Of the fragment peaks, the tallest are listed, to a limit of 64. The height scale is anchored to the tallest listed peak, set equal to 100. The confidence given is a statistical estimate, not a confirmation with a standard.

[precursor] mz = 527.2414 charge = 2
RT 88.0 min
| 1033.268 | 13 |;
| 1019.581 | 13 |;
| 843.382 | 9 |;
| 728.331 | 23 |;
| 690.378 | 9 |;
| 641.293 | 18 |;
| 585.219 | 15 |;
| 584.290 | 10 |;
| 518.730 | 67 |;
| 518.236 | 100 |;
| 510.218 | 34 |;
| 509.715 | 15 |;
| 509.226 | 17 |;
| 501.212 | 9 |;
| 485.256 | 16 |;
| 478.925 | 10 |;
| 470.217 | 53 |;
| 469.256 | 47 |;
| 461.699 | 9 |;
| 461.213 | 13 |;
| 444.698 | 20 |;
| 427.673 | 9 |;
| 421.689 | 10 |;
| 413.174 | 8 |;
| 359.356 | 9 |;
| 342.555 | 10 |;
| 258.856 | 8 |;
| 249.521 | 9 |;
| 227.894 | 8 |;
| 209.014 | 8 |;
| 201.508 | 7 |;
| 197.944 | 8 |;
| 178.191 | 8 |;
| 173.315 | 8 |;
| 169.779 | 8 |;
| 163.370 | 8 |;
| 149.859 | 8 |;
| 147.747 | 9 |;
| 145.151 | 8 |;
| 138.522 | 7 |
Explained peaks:
469.256 → y(3) +FRF
641.293 → y(5) +GD
728.331 → y(6) +S
421.689 → y(7)(2+) +N
470.217 → y(8)(2+) +P
413.174 → b(4)
585.219 → b(6) +GD
444.698 → b(8)(2+) +FR
461.213 → y(8)-H2O(2+)
461.699 → y(8)-NH3(2+)
518.236 → parent-H2O(2+)
518.730 → parent-NH3(2+)
Proposed peptides: {"NPNSGDFRF": "confident, 99%"}
Theoretical neutral mass: 1052.4676 Da
Error: +0.7 ppm
Intensity explained: 56%
Source protein: E3 ubiquitin-protein ligase RLIM (RLIM, Q9NVW2)

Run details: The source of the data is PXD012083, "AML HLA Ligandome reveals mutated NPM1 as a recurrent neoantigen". Material from Homo sapiens was analysed. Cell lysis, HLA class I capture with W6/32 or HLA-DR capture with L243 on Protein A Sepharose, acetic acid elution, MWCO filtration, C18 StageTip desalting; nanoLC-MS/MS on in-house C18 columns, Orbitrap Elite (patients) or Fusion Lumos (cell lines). Sample details: material: peripheral blood mononuclear cells; clinical group: acute myeloid leukemia; extract: HLA-bound peptides (immunoprecipitation). Take into account that no protease digestion was applied to these peptides. MS2 fragmentation method: CID.